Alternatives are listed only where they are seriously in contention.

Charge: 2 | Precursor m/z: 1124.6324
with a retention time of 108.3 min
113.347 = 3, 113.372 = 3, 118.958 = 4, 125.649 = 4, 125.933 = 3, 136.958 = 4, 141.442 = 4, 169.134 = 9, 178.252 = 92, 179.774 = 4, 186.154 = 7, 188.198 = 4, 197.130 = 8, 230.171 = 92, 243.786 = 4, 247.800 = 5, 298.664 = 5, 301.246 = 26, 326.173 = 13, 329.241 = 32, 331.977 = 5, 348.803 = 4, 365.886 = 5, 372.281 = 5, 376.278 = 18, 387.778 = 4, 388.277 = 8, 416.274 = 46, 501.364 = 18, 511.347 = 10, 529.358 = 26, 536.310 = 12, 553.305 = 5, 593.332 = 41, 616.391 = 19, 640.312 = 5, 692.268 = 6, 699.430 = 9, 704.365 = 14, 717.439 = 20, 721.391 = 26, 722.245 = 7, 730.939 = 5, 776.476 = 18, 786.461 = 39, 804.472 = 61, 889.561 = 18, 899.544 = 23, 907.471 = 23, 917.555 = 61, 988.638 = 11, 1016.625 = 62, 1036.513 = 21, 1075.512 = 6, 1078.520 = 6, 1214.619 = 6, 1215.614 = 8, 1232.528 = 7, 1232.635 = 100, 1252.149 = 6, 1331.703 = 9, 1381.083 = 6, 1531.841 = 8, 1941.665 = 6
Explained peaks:
m/z 376.278: y1 +K[TMT6plex]
m/z 536.310: y2 +C[Carbamidomethyl]
m/z 593.332: y3 +G
m/z 721.391: y4 +Q
m/z 907.471: y5 +W
m/z 1036.513: y6 +E
m/z 1232.635: y8 +PV
m/z 1331.703: y9 +V
m/z 329.241: b1 +[TMT6plex]-V
m/z 416.274: b2 +S
m/z 529.358: b3 +I
m/z 616.391: b4 +S
m/z 717.439: b5 +T
m/z 804.472: b6 +S
m/z 917.555: b7 +L
m/z 1016.625: b8 +V
m/z 704.365: y4-17
m/z 1214.619: y8-18
m/z 1215.614: y8-17
m/z 511.347: b3-18
m/z 699.430: b5-18
m/z 786.461: b6-18
m/z 899.544: b7-18
m/z 301.246: a1
m/z 388.277: a2
m/z 501.364: a3
m/z 776.476: a6
m/z 889.561: a7
m/z 169.134: int. VP-28
m/z 197.130: int. VP
m/z 326.173: int. PVE
m/z 640.312: int. PVEWQ
m/z 230.171: tag ion
Potential peptides: {"[TMT6plex]-VSISTSLVPVEWQGC[Carbamidomethyl]K[TMT6plex]": "secure"}
Backbone bonds with an ion: 14 of 15; Protein: Elongation factor G (Dhaf_2972, B8FYS2); Species: Desulfitobacterium hafniense; Neutral mass: 2247.250 Da

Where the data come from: The sample was obtained from Desulfitobacterium hafniense DCB-2. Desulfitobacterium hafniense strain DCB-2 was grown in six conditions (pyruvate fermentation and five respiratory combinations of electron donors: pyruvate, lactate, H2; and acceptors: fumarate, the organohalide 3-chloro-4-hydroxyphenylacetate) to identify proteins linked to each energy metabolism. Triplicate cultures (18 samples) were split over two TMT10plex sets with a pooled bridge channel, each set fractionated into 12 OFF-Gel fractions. The sample: strain: DCB-2; material: cells; extract: OFF-Gel peptide fraction; fraction: 07. For digestion, trypsin was used. Instrument: Orbitrap Fusion Lumos; fragmentation: HCD.